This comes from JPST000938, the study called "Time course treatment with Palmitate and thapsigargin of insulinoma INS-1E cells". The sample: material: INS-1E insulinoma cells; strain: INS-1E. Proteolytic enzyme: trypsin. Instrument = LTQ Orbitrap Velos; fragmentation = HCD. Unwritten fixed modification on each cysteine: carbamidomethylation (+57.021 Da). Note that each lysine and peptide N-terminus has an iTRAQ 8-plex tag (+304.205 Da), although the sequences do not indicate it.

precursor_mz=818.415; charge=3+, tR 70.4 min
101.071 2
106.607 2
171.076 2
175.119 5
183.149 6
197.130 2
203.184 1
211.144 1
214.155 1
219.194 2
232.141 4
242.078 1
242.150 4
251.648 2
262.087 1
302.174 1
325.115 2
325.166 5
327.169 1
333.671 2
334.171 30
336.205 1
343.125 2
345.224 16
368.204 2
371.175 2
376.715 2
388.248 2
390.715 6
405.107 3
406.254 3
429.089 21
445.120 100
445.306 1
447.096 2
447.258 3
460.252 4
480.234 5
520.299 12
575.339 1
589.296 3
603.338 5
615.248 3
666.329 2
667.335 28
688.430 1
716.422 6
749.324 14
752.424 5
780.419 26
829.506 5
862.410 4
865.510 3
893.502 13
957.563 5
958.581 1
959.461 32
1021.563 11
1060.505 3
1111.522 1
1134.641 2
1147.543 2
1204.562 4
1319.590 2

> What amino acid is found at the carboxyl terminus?
Arginine (R).

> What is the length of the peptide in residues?
It contains 19 residues.

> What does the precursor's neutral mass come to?
Neutral mass: 2452.223 Da; formula: (m/z − 1.00728) × 3.

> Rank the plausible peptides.
TNM[+15.9949]LLQLDGSTPICEDIGR
Certainty: 99%
Could also be: none

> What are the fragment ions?
m/z 101.071: Imm-Q
m/z 175.119: y1+
m/z 183.149: int PI-CO
m/z 211.144: int PI
m/z 214.155: int LQ-CO
m/z 232.141: y2+
m/z 242.150: int LQ
m/z 262.087: int NM[+15.9949]
m/z 345.224: y3+
m/z 371.175: int PIC
m/z 405.107: int CED
m/z 406.254: b1+
m/z 460.252: y4+
m/z 480.234: y8++
m/z 520.299: b2+
m/z 589.296: y5+
m/z 603.338: b3-CH4SO+
m/z 615.248: int PICED
m/z 667.335: b3+
m/z 716.422: b4-CH4SO+
m/z 749.324: y6+
m/z 752.424: a4+
m/z 780.419: b4+
m/z 829.506: b5-CH4SO+
m/z 862.410: y7+
m/z 865.510: a5+
m/z 893.502: b5+
m/z 957.563: b6-CH4SO+
m/z 958.581: b6-CH4SO+ isotope
m/z 959.461: y8+
m/z 1021.563: b6+
m/z 1060.505: y9+
m/z 1134.641: b7+
m/z 1147.543: y10+
m/z 1204.562: y11+
m/z 1319.590: y12+

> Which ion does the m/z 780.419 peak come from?
The peak at m/z 780.419 comes from b4+, that is, the first 4 residues (TNML), charge 1+.

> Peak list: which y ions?
y1, y2, y3, y4, y5, y6, y7, y8, y9, y10, y11 and y12.